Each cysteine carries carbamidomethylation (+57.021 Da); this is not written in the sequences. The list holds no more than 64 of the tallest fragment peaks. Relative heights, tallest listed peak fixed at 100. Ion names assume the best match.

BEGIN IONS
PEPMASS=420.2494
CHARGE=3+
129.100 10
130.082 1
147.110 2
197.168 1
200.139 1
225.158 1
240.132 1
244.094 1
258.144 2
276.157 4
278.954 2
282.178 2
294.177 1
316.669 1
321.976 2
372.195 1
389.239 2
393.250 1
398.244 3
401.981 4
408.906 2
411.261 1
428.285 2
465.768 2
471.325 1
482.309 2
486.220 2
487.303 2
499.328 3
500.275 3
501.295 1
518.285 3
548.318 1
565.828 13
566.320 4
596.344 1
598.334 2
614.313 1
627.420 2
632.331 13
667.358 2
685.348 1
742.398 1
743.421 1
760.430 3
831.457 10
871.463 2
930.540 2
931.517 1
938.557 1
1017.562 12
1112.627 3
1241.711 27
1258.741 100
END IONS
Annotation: 147.110 (y1), 225.158 (b2-NH3), 258.144 (y2-H2O), 276.157 (y2), 316.669 (y5^2), 372.195 (y6-NH3^2), 389.239 (y3), 411.261 (b4-NH3), 428.285 (b4), 465.768 (y8^2), 486.220 (NELE internal), 499.328 (b5), 500.275 (y4-H2O), 518.285 (y4), 565.828 (y10^2), 614.313 (y5-H2O), 627.420 (b6), 632.331 (y5), 742.398 (y6-H2O), 760.430 (y6), 831.457 (y7), 930.540 (y8), 1017.562 (y9), 1112.627 (b10), 1258.741 (precursor)
Call: KLSVAKNELEK (near certain, 99%)
Molecular formula: C55H99N15O18; Calculated monoisotopic mass: 1257.7293 Da; Precursor mass error: -2.3 ppm; Cleavages seen: 10 of 10; Protein's organism: Sus scrofa; Residues the ladder does not order: none

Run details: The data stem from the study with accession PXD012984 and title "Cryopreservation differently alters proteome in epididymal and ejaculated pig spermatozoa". Taxon: Sus scrofa domesticus. Sample conditions: material: spermatozoa. Digestion enzyme: trypsin. What were the spectra measured on? TripleTOF 5600.